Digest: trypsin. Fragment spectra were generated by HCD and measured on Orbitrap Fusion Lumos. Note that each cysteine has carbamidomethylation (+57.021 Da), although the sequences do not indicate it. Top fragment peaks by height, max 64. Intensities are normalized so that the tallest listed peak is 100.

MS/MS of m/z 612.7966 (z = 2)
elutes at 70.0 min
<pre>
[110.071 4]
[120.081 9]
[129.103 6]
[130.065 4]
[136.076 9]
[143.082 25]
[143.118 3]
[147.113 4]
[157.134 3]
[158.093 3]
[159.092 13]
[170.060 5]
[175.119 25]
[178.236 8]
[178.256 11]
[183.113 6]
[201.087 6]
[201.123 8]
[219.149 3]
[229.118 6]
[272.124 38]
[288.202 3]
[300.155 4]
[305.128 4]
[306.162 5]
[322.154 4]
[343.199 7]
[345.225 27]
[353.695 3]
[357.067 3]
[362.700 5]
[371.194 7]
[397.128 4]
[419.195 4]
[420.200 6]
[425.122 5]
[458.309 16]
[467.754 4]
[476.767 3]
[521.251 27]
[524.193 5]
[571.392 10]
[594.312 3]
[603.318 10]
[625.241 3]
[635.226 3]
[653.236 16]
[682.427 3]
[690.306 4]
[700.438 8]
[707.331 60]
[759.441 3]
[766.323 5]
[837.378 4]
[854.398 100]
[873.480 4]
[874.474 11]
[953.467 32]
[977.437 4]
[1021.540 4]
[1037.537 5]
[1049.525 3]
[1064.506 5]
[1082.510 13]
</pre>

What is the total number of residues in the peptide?
10 residues.

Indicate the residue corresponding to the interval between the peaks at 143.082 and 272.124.
The spacing comes out at 129.042. That corresponds to glutamate (E), residue mass 129.043.

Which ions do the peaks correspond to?
m/z 175.119: y_1
m/z 306.162: y_2
m/z 420.200: y_3
m/z 521.251: y_4
m/z 707.331: y_5
m/z 854.398: y_6
m/z 953.467: y_7
m/z 1082.510: y_8
m/z 143.082: b_2
m/z 272.124: b_3
m/z 371.194: b_4
m/z 158.093: y_1-NH3
m/z 690.306: y_5-NH3
m/z 837.378: y_6-NH3
m/z 419.195: y_6-NH3^2
m/z 1064.506: y_8-H2O
m/z 343.199: a_4
m/z 201.087: AE internal
m/z 201.123: EV-CO internal
m/z 229.118: EV internal
m/z 300.155: AEV internal
m/z 120.081: Imm-F
m/z 159.092: Imm-W

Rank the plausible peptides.
  AAEVFWTNMR (prob. 99%)

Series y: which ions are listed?
y1, y2, y3, y4, y5, y6, y7 and y8.

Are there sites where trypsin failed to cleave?
No.

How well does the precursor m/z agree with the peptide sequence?
Error +2.4 ppm vs. calculated m/z 612.7951.